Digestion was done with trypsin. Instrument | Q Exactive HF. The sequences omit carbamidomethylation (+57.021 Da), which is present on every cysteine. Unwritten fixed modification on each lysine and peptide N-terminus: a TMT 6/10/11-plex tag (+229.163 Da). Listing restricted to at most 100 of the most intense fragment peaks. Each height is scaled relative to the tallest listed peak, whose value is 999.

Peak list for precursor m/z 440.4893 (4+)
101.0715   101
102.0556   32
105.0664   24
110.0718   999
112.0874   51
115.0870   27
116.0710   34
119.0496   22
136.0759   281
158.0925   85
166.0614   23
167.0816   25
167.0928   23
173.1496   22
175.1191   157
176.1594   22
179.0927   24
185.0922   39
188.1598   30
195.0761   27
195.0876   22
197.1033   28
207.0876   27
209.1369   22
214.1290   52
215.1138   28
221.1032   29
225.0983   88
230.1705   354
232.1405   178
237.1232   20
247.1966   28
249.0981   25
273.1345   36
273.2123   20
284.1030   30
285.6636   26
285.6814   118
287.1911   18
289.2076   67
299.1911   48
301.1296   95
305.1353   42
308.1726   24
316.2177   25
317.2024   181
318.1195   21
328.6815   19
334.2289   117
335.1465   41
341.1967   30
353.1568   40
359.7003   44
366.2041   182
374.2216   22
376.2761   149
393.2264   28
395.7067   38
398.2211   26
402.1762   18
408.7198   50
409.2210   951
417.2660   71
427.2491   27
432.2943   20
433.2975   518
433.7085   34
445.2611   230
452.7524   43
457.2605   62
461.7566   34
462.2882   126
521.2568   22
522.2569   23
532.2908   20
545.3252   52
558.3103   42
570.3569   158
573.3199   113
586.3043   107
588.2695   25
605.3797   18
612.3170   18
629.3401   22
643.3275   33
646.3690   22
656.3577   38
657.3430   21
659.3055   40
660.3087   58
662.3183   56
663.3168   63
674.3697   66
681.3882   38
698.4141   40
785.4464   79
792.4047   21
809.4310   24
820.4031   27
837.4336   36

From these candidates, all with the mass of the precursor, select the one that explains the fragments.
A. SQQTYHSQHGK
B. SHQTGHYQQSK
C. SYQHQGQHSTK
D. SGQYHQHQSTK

(A)
b and y ions matched: 14 for A, 2 for B, 2 for C and 4 for D.

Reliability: very strong, 99%
Peak identities: 101.0715 [immonium Q] | 110.0718 [immonium H] | 136.0759 [immonium Y] | 167.0928 [int HG-CO] | 195.0876 [int HG] | 197.1033 [int HS-CO] | 207.0876 [int HS-H2O] | 225.0983 [int HS] | 230.1705 [cleaved tag] | 273.1345 [int YH-CO] | 285.6814 [y3²⁺] | 289.2076 [a1] | 301.1296 [int YH] | 308.1726 [y6³⁺] | 317.2024 [b1] | 335.1465 [int HSQ-H2O] | 341.1967 [y4-NH3²⁺] | 353.1568 [int HSQ] | 376.2761 [y1] | 393.2264 [y5²⁺] | 402.1762 [int TYH] | 417.2660 [a2] | 427.2491 [b2-H2O] | 433.2975 [y2] | 445.2611 [b2] | 452.7524 [y6-H2O²⁺] | 461.7566 [y6²⁺] | 522.2569 [b7-H2O²⁺] | 545.3252 [a3] | 570.3569 [y3] | 573.3199 [b3] | 646.3690 [a4] | 656.3577 [b4-H2O] | 657.3430 [b4-NH3] | 674.3697 [b4] | 681.3882 [y4-NH3] | 698.4141 [y4] | 785.4464 [y5] | 809.4310 [a5] | 820.4031 [b5-NH3] | 837.4336 [b5]